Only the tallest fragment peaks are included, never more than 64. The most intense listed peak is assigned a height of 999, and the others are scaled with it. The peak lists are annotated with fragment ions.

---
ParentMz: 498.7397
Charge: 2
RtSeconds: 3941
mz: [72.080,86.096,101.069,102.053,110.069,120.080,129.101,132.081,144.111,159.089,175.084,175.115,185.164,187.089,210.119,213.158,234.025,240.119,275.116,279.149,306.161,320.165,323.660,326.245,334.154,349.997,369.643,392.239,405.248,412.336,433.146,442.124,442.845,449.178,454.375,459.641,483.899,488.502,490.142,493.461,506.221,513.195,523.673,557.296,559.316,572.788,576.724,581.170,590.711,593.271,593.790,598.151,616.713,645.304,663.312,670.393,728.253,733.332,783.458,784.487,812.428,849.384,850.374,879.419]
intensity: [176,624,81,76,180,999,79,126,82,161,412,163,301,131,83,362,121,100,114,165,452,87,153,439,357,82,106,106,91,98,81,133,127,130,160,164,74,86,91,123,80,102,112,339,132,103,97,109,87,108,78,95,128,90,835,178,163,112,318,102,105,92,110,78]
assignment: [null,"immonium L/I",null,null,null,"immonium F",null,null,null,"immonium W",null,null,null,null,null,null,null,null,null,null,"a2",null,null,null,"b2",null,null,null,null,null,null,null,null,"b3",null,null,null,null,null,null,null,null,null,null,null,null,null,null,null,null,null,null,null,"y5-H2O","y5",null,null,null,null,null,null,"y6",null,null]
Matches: {"FWDMIER": "very likely"}
Modified residues: none
Molecular formula: C46H65N11O12S
Calculated monoisotopic mass: 995.4535 Da
Intensity explained: 33%
From protein: acetate--CoA ligase (acs, I3R539)
Species: Haloferax mediterranei
Precursor neutral mass: 995.465 Da
Residues the ladder does not order: M4-R7

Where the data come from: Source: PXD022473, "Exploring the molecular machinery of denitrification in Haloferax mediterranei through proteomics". The analysed material came from Haloferax mediterranei ATCC 33500. The sample: strain: R-4 (ATCC 33500); material: membrane fraction (detergent micelles); genotype: wild type; treatment: anaerobic with 50 mM nitrate (denitrifying); time: 6 days anaerobic incubation; medium: 20% salt water with 0.5% yeast extract; extract: Triton X-100 solubilised membrane proteins; method: reversed-phase peptide LC, positive ESI QTOF, Auto MS/MS. Proteins were proteolysed with trypsin. The experiment used CID for fragmentation.